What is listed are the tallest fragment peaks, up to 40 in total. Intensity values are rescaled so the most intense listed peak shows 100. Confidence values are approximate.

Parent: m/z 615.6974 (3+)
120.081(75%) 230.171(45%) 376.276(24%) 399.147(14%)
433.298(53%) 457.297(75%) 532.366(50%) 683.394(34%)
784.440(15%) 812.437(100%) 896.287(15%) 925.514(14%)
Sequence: (tmt)-GVAPEEIFQLVGK(tmt) [99%]
Modified residues: a TMT 6/10/11-plex tag on the N-terminus and a TMT 6/10/11-plex tag on K13
Formula: C80[13C]8H143N17[15N]2O23
Cleavages seen: 7 of 12
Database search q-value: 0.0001
Organism: Danio rerio
Measured neutral mass: 1844.070 Da
Peaks accounted for: 376.276 y1 | 433.298 y2 | 532.366 y3 | 457.297 b3 | 683.394 b5 | 812.437 b6 | 925.514 b7 | 784.440 a6 | 120.081 immonium F | 230.171 intact tag

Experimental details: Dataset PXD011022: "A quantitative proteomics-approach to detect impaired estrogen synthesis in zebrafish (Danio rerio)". Derived from Danio rerio. Experimental condition: material: liver; time: 21 days exposure. The protease used was trypsin. These spectra were measured on Q Exactive.